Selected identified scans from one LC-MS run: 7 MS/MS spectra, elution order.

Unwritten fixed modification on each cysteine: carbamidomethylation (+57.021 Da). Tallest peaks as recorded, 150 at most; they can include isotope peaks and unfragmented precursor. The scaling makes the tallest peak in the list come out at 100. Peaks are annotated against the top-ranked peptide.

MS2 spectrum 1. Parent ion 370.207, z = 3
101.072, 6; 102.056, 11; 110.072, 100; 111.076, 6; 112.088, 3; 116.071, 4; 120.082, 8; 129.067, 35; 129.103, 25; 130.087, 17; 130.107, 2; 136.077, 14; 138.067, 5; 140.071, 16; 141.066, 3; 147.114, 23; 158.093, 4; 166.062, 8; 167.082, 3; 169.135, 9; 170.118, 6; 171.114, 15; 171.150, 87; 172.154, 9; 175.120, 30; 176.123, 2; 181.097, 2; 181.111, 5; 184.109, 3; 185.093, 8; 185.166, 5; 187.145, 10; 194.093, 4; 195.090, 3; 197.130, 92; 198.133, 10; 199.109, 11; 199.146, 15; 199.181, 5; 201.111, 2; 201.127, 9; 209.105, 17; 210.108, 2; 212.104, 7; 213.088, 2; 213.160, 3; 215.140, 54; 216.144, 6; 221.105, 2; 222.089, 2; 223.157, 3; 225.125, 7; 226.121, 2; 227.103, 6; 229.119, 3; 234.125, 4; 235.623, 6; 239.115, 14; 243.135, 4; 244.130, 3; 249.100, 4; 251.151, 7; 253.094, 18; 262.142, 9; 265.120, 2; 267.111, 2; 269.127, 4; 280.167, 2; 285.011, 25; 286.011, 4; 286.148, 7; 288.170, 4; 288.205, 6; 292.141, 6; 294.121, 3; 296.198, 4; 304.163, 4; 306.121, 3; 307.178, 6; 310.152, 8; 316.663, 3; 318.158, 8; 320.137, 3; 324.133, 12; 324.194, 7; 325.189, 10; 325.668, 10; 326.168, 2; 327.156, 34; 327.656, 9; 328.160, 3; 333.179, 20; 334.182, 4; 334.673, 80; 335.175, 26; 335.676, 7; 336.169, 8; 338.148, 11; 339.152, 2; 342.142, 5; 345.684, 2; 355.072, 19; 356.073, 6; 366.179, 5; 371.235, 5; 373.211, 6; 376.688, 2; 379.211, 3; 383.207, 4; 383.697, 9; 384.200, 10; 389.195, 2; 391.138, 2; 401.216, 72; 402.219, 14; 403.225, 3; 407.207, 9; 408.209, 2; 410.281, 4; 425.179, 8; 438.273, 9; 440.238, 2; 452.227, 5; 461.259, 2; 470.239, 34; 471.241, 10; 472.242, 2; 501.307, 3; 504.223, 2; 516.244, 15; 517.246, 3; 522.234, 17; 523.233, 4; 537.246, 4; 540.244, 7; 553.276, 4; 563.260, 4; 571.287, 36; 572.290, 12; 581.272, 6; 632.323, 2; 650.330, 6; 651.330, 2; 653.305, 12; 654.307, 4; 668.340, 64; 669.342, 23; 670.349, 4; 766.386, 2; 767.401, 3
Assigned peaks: y1 (147.114); y2 (262.142); y3 (333.179); y4 (470.239); y4++ (235.623); y5 (571.287); y5++ (286.148); y6 (668.340); y6++ (334.673); b2 (243.135); y1-H2O (129.103); y1-NH3 (130.087); y2-H2O (244.130); y4-H2O (452.227); y5-H2O (553.276); y6-H2O (650.330); y6-H2O++ (325.668); b2-H2O (225.125); b3-H2O (324.194); a1 (102.056); a2 (215.140); int(THA-H2O) (292.141); int(VVP) (296.198); int(THA) (310.152); int(PTH-H2O) (318.158); int(HAD) (324.133); int(PTH) (336.169); int(PTHA) (407.207); int(THAD) (425.179); int(PTHAD) (522.234); immonium H (110.072); immonium H isotope (111.076); y1-H2O isotope (130.107); a2 isotope (216.144); y6-H2O++ isotope (326.168); y3 isotope (334.182); y6++ isotope (335.175); y6++ 2nd isotope (335.676); int(PTHA) isotope (408.209); y4 isotope (471.241); y4 2nd isotope (472.242); int(PTHAD) isotope (523.233); y5 isotope (572.290); y6-H2O isotope (651.330); y6 isotope (669.342); y6 2nd isotope (670.349)
Candidates:
* EIVVPTHADK - 99%
Modifications: none
Bond coverage: 7 of 9
Further peaks fit a co-eluting peptide: QTLIHDPER [z=3] - y1 (175.120); y2 (304.163); y3 (401.216); y4 (516.244); y5 (653.305); y6 (766.386)

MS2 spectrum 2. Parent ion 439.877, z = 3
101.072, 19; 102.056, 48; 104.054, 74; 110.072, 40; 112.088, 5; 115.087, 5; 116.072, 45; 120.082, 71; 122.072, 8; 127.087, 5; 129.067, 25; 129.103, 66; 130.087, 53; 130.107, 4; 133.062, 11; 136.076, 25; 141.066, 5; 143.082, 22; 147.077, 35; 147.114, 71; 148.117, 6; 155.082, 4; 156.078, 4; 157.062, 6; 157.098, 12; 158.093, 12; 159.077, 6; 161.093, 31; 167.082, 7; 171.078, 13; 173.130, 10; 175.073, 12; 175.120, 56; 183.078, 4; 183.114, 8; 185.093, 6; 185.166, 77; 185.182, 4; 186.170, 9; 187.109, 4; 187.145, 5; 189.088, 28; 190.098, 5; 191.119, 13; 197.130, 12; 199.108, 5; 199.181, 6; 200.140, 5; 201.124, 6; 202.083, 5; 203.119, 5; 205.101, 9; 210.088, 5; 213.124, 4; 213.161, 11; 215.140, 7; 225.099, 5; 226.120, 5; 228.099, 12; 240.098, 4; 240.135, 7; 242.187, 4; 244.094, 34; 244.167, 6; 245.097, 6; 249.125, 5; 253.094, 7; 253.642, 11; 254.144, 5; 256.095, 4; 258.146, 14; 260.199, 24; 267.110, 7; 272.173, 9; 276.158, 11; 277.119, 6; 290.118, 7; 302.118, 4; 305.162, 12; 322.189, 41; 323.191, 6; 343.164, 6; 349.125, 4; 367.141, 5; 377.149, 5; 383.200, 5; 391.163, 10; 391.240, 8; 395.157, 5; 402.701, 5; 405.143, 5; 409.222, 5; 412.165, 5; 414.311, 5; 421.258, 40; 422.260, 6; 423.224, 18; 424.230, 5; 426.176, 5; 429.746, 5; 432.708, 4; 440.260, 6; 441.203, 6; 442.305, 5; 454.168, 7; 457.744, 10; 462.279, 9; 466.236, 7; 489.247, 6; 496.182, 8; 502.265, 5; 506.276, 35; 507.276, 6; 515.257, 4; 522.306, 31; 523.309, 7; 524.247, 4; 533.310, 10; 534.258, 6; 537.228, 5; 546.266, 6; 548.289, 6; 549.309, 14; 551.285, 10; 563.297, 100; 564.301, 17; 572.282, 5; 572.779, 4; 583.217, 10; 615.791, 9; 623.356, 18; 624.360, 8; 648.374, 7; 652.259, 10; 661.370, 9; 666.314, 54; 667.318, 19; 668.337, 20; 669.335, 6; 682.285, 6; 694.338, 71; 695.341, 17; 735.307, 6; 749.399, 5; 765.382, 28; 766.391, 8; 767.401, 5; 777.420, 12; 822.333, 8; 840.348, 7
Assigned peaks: y1 (147.114); y2 (260.199); y3 (391.240); y4 (462.279); y5 (549.309); y6 (648.374); y7 (777.420); y8++ (457.744); y9++ (515.257); y10++ (572.282); y11++ (615.791); b2 (175.073); y1-H2O (129.103); y1-NH3 (130.087); y2-H2O (242.187); b2-H2O (157.062); a2 (147.077); int(VSA-H2O) (240.135); int(VSA) (258.146); int(SAM) (290.118); int(NDH) (367.141); int(SNDH) (454.168); int(NDHE) (496.182); immonium E (102.056); immonium M (104.054); immonium H (110.072); y1-H2O isotope (130.107); y1 isotope (148.117); y10++ isotope (572.779)
Candidates:
* SSNDHEVSAMLK - 99%
Modifications: none
Bond coverage: 11 of 11

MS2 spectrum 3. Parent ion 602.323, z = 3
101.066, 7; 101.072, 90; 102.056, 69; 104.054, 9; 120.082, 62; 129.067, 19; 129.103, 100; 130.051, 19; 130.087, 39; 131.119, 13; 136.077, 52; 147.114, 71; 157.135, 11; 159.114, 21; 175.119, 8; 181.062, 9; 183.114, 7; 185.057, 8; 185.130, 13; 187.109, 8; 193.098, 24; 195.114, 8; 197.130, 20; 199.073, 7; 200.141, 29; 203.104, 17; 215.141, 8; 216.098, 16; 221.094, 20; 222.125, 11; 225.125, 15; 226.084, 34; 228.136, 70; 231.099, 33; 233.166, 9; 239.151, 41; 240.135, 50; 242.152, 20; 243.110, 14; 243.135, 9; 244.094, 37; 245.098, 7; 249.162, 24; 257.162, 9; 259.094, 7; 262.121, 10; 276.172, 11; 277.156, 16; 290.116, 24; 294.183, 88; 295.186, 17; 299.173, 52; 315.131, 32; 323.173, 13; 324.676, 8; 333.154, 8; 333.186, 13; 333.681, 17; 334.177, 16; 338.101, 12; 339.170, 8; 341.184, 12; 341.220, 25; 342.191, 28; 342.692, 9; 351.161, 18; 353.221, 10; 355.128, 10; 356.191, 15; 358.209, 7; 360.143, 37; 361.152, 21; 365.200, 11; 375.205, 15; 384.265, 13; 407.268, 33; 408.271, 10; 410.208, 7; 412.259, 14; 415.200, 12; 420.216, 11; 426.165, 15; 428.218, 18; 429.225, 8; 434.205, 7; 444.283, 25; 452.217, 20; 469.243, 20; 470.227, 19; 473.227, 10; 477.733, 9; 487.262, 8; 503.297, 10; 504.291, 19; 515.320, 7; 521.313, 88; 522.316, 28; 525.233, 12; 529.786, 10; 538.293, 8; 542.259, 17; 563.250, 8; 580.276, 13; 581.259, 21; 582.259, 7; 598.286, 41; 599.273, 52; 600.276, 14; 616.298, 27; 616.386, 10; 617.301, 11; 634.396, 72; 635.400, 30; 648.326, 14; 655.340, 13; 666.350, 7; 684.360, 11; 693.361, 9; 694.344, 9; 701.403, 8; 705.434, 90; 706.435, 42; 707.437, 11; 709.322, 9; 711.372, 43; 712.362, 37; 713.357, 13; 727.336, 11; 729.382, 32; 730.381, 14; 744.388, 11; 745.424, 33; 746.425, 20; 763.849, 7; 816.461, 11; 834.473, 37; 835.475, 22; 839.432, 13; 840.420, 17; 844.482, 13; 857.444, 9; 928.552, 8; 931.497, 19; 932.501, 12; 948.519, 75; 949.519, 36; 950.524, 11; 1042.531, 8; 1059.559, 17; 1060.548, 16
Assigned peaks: y1 (147.114); y2 (294.183); y3 (407.268); y4 (521.313); y5 (634.396); y6 (705.434); y6++ (353.221); y7 (834.473); y8 (948.519); b2 (257.162); b3 (358.209); b5 (616.298); b6 (729.382); b7 (857.444); y1-H2O (129.103); y1-NH3 (130.087); y2-H2O (276.172); y2-NH3 (277.156); y4-H2O (503.297); y7-H2O (816.461); y8-NH3 (931.497); y9-NH3 (1059.559); y9-H2O++ (529.786); b2-H2O (239.151); b2-NH3 (240.135); b3-NH3 (341.184); b4-H2O (469.243); b4-NH3 (470.227); b5-H2O (598.286); b5-NH3 (599.273); b6-H2O (711.372); b6-NH3 (712.362); b6-H2O++ (356.191); b7-H2O (839.432); b7-NH3 (840.420); b7-H2O++ (420.216); b8-NH3++ (477.733); b9-NH3++ (542.259); a1 (101.072); int(AI-CO) (157.135); int(AI) (185.130); int(IN-CO) (200.141); int(TE-CO) (203.104); int(EL-CO) (215.141); int(NE-CO) (216.098); int(EL-H2O) (225.125); int(NE-H2O) (226.084); int(IN) (228.136); int(TE) (231.099); int(LQ) (242.152); int(QN) (243.110); int(EL) (243.135); int(NE) (244.094); int(EE) (259.094); int(AIN) (299.173); int(NEA) (315.131); int(INL) (341.220); int(TEE) (360.143); int(NLF) (375.205); int(AINL) (412.259); int(NEAI) (428.218); int(TEEL) (473.227); immonium E (102.056); immonium F (120.082); int(NE) isotope (245.098); y2 isotope (295.186); y3 isotope (408.271); int(NEAI) isotope (429.225); y4 isotope (522.316); b5-NH3 isotope (600.276); b5 isotope (617.301); y5 isotope (635.400); y6 isotope (706.435); y6 2nd isotope (707.437); b6 isotope (730.381); y7 isotope (835.475); y8-NH3 isotope (932.501); y8 isotope (949.519); y8 2nd isotope (950.524)
Candidates:
* QKTEELQNEAINLFK - 99%
Modifications: none
Bond coverage: 12 of 14

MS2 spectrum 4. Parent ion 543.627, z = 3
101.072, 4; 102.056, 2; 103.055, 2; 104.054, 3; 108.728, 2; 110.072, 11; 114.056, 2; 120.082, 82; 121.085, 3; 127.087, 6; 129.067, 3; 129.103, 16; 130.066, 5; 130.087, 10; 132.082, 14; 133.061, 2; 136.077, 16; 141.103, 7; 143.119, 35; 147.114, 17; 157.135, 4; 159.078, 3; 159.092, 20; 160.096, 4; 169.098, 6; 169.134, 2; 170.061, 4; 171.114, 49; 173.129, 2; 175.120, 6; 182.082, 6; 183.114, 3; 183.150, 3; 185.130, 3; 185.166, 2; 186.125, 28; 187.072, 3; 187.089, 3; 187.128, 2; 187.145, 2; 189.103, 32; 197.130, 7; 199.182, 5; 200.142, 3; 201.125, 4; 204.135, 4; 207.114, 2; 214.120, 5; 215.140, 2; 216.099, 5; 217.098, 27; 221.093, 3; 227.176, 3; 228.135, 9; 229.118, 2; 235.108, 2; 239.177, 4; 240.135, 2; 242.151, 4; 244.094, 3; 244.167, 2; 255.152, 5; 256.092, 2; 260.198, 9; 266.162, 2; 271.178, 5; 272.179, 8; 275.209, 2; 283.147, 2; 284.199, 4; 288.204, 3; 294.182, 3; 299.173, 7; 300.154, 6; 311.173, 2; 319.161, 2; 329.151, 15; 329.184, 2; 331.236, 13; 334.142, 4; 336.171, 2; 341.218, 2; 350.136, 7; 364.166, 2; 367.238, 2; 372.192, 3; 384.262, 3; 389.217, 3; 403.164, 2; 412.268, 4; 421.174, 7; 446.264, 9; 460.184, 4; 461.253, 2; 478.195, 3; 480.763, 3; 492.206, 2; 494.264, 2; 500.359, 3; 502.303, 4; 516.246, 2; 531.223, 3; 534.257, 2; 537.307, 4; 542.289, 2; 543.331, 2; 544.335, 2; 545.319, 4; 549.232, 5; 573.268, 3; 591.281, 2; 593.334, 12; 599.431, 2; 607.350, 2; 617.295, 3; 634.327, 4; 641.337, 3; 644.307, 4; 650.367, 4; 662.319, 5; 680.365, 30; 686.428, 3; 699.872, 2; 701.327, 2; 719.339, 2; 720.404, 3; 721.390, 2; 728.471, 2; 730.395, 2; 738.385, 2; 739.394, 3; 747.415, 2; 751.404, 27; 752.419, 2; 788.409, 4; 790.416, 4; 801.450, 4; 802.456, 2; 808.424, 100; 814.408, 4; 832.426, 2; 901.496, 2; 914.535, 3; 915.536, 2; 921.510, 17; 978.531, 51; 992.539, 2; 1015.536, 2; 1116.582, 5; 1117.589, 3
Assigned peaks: y1 (147.114); y2 (275.209); y3 (412.268); y5 (641.337); y6 (788.409); y7 (901.496); y8 (1015.536); y9 (1116.582); b2 (214.120); y1-H2O (129.103); y1-NH3 (130.087); y11-NH3++ (699.872); a2 (186.125); immonium H (110.072); immonium F (120.082); immonium W (159.092); immonium F isotope (121.085); immonium W isotope (160.096); a2 isotope (187.128); y9 isotope (1117.589)
Candidates:
* NVWLTNLFNDHKK - 95%
Modifications: none
Bond coverage: 9 of 12

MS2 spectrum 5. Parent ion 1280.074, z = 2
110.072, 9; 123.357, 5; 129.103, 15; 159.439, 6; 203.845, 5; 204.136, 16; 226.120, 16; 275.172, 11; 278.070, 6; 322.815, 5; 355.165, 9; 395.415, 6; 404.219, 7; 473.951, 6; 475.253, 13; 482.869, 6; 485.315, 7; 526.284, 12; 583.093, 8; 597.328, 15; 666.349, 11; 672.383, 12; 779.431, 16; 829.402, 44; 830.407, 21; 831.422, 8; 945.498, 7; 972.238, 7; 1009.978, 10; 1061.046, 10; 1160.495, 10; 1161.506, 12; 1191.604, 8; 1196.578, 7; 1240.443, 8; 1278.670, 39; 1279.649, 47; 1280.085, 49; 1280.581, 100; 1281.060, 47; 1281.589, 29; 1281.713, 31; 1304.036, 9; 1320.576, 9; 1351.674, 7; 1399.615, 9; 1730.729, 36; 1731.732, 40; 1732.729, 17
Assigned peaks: y2 (204.136); y3 (275.172); y4 (404.219); y5 (475.253); y8 (829.402); y13 (1399.615); b9 (1160.495); b14 (1730.729); y1-H2O (129.103); y8 isotope (830.407); b9 isotope (1161.506); b14 isotope (1731.732); b14 2nd isotope (1732.729)
Candidates:
* [Gln->pyro-Glu]-QEEVFSWRDPTQEDPQEAEAGK - 90%
Modifications: cyclisation to pyroglutamate on the N-terminus
Bond coverage: 6 of 21

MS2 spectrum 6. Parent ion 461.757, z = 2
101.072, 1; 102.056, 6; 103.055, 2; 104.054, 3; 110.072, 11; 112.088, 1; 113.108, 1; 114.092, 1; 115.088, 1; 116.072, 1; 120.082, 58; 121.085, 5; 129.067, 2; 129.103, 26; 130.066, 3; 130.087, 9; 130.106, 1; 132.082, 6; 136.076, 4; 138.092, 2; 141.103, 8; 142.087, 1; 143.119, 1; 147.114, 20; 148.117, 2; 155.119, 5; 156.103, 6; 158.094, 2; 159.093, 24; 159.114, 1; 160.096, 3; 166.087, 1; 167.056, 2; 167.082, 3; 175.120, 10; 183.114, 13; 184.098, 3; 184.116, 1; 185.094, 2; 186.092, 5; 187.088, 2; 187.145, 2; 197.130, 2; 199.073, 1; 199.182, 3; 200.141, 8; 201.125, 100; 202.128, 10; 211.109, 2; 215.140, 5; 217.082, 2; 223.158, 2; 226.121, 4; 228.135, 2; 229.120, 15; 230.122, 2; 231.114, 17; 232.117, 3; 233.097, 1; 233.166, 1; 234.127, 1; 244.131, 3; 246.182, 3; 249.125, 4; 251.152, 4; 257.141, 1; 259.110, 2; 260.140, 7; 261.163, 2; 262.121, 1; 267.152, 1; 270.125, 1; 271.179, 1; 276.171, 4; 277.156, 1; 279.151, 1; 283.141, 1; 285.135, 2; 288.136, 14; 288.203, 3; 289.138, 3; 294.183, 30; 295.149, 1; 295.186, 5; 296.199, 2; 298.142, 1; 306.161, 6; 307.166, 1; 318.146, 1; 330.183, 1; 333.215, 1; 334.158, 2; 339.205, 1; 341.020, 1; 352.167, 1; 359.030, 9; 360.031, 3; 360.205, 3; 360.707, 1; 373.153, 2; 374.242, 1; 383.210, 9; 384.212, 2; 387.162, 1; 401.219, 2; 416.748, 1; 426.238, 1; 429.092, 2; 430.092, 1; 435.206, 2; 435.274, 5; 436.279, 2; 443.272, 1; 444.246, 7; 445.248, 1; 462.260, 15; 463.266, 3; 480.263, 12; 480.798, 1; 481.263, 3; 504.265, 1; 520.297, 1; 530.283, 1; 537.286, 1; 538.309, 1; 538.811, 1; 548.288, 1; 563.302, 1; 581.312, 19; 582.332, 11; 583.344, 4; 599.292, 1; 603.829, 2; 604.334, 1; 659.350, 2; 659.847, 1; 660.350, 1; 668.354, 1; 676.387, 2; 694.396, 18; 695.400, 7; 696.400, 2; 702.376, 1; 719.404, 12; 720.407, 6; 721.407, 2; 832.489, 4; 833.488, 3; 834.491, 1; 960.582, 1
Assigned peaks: y1 (147.114); y2 (294.183); y3 (480.263); y4 (581.312); y5 (694.396); b2 (229.120); y1-H2O (129.103); y1-NH3 (130.087); y2-H2O (276.171); y2-NH3 (277.156); y4-H2O (563.302); y5-H2O (676.387); b2-H2O (211.109); a2 (201.125); int(IT-CO) (187.145); int(IT-H2O) (197.130); int(IT) (215.140); int(TW-CO) (260.140); int(TW-H2O) (270.125); int(TW) (288.136); int(WF-CO) (306.161); int(WF) (334.158); int(ITW-H2O) (383.210); int(ITW) (401.219); int(TWF) (435.206); int(ITWF) (548.288); immonium F (120.082); immonium W (159.093); immonium F isotope (121.085); y1-H2O isotope (130.106); y1 isotope (148.117); immonium W isotope (160.096); a2 isotope (202.128); b2 isotope (230.122); int(TW) isotope (289.138); y2 isotope (295.186); int(WF-CO) isotope (307.166); int(ITW-H2O) isotope (384.212); y3 isotope (481.263); y5 isotope (695.400); y5 2nd isotope (696.400)
Candidates:
* DLITWFK - 99%
Modifications: none
Bond coverage: 5 of 6

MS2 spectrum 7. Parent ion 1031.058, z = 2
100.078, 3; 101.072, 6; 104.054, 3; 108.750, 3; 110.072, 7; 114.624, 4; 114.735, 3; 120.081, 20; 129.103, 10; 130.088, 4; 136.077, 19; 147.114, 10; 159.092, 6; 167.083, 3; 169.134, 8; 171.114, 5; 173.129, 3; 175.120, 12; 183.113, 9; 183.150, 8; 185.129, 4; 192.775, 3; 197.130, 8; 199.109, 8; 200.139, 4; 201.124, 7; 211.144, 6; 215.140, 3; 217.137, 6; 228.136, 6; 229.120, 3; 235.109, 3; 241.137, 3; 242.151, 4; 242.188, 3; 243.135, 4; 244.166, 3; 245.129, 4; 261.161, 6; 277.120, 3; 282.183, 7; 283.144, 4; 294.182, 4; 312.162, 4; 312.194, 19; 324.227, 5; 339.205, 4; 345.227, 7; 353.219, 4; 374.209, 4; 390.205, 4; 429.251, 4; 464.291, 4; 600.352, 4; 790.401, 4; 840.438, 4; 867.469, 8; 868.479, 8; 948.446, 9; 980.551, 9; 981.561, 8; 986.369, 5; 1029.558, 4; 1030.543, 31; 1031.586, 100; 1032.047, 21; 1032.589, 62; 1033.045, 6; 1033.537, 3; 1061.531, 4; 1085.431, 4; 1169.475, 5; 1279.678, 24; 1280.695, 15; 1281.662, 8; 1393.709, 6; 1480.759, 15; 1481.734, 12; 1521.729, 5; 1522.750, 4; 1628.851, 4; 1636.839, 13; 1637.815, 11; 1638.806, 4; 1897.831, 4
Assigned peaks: y1 (175.120); y7 (867.469); y8 (980.551); y11 (1279.678); y12 (1393.709); y13 (1480.759); y14++ (790.401); y15 (1636.839); b2 (199.109); b3 (312.194); b3-H2O (294.182); b5-H2O (464.291); a2 (171.114); int(LPA) (282.183); int(PII) (324.227); immonium F (120.081); immonium Y (136.077); y7 isotope (868.479); y8 isotope (981.561)
Candidates:
* TPIIGVSNPSDLPAYITFR - 99%
Modifications: none
Bond coverage: 10 of 18

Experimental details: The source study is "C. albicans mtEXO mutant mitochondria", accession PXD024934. Sample source (organism): Candida albicans. Recorded for this sample: material: isolated mitochondria; extract: FASP trypsin digest. Protein cleavage by trypsin. Precursors were fragmented using HCD; instrument: LTQ Orbitrap Elite.